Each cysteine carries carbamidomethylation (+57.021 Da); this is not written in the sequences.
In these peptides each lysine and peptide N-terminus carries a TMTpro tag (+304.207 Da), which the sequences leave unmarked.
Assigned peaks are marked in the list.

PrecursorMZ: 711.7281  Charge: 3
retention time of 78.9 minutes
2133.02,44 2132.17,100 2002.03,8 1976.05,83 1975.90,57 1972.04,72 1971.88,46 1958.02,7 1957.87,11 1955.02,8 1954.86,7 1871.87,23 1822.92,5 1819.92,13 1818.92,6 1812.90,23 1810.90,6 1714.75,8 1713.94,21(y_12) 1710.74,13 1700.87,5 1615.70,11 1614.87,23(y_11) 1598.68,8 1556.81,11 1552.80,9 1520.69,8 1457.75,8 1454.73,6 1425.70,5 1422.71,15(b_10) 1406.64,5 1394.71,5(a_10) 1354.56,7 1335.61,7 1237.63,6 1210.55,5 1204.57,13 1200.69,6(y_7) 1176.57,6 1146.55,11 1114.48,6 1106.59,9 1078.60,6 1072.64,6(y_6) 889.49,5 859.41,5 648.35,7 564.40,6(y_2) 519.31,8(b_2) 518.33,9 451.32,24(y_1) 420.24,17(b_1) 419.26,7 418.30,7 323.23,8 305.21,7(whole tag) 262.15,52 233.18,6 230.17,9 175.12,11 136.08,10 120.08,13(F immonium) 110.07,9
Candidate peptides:
* DVPTSEQPELFLK and a sodium ion in place of a proton (+21.982 Da), position not fixed by the fragments 40%
* anything else 60%

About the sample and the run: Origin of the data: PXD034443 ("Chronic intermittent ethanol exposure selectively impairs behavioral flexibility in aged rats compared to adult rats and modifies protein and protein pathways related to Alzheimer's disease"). organism=Rattus norvegicus. Sample details: material: hippocampus; time: aged (70 weeks old at start); tmt mix: ethanol gavage and water gavage rats; fraction: 21. Protein digestion was performed with trypsin. The peptides were measured on Q Exactive HF.